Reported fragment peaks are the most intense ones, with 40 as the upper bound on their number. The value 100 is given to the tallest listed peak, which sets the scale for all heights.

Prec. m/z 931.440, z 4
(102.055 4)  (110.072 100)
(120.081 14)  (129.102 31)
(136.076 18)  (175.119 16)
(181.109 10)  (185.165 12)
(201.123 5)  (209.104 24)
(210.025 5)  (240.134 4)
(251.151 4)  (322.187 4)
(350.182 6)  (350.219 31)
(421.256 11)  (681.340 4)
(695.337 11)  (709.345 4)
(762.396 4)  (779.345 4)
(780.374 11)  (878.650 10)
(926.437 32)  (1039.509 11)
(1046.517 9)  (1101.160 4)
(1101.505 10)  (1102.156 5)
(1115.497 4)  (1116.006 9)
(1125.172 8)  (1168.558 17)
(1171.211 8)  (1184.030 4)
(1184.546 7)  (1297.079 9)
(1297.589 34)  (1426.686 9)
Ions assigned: 175.119 [y1+ +R], 695.337 [y5+], 926.437 [y8+ +GSS], 1039.509 [y9+ +I], 1168.558 [y10+ +E], 1297.589 [y11+ +E], 1115.497 [y18++], 1184.030 [y19++ +H], 1297.079 [y21++ +PE], 1101.160 [y27+++], 350.219 [b3+ +VIH], 421.256 [b4+ +A], 185.165 [a2+], 181.109 [internal-HA-CO], 209.104 [internal-HA], 251.151 [internal-IH], 322.187 [internal-IHA], 102.055 [immonium E], 110.072 [immonium H], 120.081 [immonium F], 1116.006 [y18++ isotope]
Peptide call: VIHALGQSWHPEHFVC(cam)THC(cam)KEEIGSSPFFER via the M+1 peak
Assignment confidence: moderate, 80%
Next best: VIHALGQ(deam)SWHPEHFVC(cam)THC(cam)KEEIGSSPFFER [very weak, 5%]
A deamidated peptide is hard to tell from a heavier isotope of the unmodified one.
Source protein: Leupaxin (LPXN, O60711)
Protein positions: 163-193
Protein's organism: Homo sapiens

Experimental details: The sample was taken from Homo sapiens. Primary human peripheral blood mononuclear cells were activated inflammatorily, and some were further treated with dexamethasone to study proteome changes caused by inflammation and counter-regulation by the drug. This dataset holds the cytoplasmic protein fractions of stimulated cells from three donors, each measured in several parts with duplicate injections. Sample details: material: peripheral blood mononuclear cells; treatment: inflammatory stimulation; extract: cytoplasmic protein fraction; method: Q Exactive, shotgun LC-MS/MS. Digest: trypsin. Fragmented by HCD.